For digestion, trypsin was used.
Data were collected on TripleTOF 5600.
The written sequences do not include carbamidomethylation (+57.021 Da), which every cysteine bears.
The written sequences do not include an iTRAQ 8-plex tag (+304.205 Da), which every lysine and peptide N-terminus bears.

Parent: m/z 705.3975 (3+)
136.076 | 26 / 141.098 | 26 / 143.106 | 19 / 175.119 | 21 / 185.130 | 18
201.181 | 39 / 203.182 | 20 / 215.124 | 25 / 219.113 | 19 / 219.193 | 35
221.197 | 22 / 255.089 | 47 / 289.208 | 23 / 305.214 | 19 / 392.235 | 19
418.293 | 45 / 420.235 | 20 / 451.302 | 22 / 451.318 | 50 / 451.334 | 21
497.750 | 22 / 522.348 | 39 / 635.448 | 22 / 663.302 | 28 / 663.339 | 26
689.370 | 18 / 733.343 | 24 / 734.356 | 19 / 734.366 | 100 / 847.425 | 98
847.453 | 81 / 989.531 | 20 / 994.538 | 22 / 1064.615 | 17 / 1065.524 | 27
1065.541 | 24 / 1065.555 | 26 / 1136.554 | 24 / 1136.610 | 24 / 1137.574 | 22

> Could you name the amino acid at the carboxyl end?
Lysine, K.

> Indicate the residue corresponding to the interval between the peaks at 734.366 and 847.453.
Observed difference: 113.087. Matching residue: leucine or isoleucine (L/I). Residue mass: 113.084.

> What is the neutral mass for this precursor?
M = (m/z − 1.00728) × 3 = 2113.171 Da.

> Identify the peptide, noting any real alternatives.
DQDAIFAAIETIAK
ID confidence: confident

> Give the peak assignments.
m/z 734.366: b4
m/z 847.453: b5
m/z 451.318: y1
m/z 522.348: y2
m/z 1065.555: b7
m/z 1136.610: b8
m/z 635.448: y3
m/z 420.235: b1
m/z 305.214: intact tag

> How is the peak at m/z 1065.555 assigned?
You are looking at b7 at m/z 1065.555, which corresponds to the first 7 residues (DQDAIFA), charge 1+.

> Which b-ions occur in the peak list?
b1, b4, b5, b7 and b8.

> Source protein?
NADH dehydrogenase [ubiquinone] iron-sulfur protein 1, mitochondrial (Ahy_A03g011295, A0A445DQB8), residues 523 to 536; it is shared, with other genes numbering 1.

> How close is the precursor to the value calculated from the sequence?
The theoretical value, m/z 705.4033, yields a relative error of -8.2 ppm.